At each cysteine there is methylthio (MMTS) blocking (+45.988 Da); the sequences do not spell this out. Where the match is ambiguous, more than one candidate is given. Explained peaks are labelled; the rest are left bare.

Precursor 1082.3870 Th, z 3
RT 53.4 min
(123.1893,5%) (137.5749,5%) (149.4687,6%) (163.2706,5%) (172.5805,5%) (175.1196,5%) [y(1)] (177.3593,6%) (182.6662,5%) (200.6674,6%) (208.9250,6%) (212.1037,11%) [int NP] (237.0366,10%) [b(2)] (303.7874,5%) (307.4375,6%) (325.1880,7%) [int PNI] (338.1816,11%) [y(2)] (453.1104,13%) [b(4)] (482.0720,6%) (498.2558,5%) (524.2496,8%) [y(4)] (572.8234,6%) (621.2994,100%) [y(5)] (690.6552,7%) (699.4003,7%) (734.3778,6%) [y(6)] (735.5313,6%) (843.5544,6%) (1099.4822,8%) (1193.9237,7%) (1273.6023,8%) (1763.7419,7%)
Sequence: SCTDIDECEDNPNICDGGQCTNIPGEYR [very likely]
Modifications: only the fixed ones; Elemental formula: C124H193N35O51S8; Theoretical neutral mass: 3244.1350 Da; Share of listed intensity explained: 57%; Bonds covered: 7 of 27; Protein match: Fibrillin-1 (Fbn1, Q61554); Protein positions: 1237-1264; Organism: Mus musculus; Neutral mass: 3244.139 Da; Order taken from the database: S1-C2, T3-D4, I5-N22, G25-E26

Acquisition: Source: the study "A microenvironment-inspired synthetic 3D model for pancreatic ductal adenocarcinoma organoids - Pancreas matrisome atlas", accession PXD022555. The analysed material came from Mus musculus. Conditions of this sample: strain: C57BL/6; material: pancreas; health: normal; extract: extracellular matrix proteins. Digest: trypsin. Data acquired on Q Exactive HF-X.